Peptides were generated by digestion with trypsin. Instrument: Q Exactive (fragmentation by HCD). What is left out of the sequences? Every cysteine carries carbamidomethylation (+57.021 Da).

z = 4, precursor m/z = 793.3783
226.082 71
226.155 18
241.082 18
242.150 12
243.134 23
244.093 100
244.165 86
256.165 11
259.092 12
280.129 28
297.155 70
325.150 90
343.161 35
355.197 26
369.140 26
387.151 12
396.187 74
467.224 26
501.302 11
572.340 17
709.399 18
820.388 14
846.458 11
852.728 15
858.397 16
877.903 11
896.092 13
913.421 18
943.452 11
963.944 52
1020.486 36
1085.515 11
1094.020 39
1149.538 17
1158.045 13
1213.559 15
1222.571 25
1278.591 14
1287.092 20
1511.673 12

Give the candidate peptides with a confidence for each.
ENVAAIEEQFLTADKYDEEEHHAKEPK
Probability correct: 99%

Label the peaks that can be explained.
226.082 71 b2-18
226.155 18 y2-18
241.082 18 int. EE-18
242.150 12 y4-18^2
243.134 23 int. IE
244.093 100 b2
244.165 86 y2
256.165 11 int. AAI
259.092 12 int. EE
280.129 28 unknown
297.155 70 unknown
325.150 90 b3-18
343.161 35 b3
355.197 26 y3-18
369.140 26 int. EEQ-18
387.151 12 int. EEQ
396.187 74 b4-18
467.224 26 b5-18
501.302 11 y4
572.340 17 y5
709.399 18 y6
820.388 14 y13^2
846.458 11 y7
852.728 15 unknown
858.397 16 y21^3
877.903 11 y14^2
896.092 13 y22^3
913.421 18 y15^2
943.452 11 y24^3
963.944 52 y16^2
1020.486 36 y17^2
1085.515 11 y18-17^2
1094.020 39 y18^2
1149.538 17 y19-17^2
1158.045 13 y19^2
1213.559 15 y20-18^2
1222.571 25 y20^2
1278.591 14 unknown
1287.092 20 y21^2
1511.673 12 y12

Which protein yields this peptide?
Transcription antitermination protein NusB (nusB, B6EIA0), residues 29 to 55.

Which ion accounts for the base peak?
It is b2 at m/z 244.093: the first 2 residues (EN), charge 1+.

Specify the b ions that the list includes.
b2 and b3.